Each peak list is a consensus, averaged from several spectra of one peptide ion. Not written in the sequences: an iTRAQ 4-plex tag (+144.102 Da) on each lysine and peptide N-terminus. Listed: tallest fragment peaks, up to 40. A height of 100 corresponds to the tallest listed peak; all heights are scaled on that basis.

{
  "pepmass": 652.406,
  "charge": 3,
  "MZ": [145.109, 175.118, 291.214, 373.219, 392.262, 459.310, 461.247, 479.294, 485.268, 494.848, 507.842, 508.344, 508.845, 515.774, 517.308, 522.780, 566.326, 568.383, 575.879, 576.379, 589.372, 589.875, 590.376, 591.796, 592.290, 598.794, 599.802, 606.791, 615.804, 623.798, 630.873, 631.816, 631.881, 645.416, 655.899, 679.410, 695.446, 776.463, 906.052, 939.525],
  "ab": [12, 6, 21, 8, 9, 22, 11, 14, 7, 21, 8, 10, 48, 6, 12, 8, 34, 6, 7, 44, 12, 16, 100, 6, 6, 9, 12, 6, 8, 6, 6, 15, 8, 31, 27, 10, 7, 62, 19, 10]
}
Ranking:
  KIDKVYPLSSTK (very strong)
Explained intensity: 59%; Backbone bonds with an ion: 9 of 11; Order not shown by the fragments: K1-D3
Peak assignments:
145.109: cleaved tag
291.214: y1
392.262: y2
459.310: b4++
479.294: y3
508.845: b5++
566.326: y4
590.376: b6++
645.416: b3
655.899: y9++
679.410: y5
695.446: b8++
776.463: y6
939.525: y7

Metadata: Sample organism: Plasmodium falciparum. Fragmentation = HCD.